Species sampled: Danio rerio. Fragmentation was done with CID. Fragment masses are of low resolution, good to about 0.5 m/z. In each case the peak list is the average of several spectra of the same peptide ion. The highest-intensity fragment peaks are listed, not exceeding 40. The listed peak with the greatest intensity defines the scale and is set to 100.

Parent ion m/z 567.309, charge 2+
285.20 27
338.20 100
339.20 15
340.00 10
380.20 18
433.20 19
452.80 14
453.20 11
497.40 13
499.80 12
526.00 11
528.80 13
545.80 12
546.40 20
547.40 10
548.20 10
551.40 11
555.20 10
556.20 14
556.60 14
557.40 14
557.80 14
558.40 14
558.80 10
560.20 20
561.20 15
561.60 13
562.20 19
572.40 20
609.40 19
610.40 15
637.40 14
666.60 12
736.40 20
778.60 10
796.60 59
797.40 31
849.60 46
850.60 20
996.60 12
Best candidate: HFIVIADYR, 99%
Modified residues: none | Formula: C54H80N14O13 | Matched intensity: 50%
Interpreted peaks:
m/z 285.20: b2
m/z 338.20: y2
m/z 380.20: b3-H2O
m/z 453.20: y3
m/z 497.40: b4
m/z 558.40: precursor-H2O^2
m/z 637.40: y5
m/z 736.40: y6
m/z 796.60: b7
m/z 797.40: b7+i
m/z 849.60: y7
m/z 850.60: y7+i
m/z 996.60: y8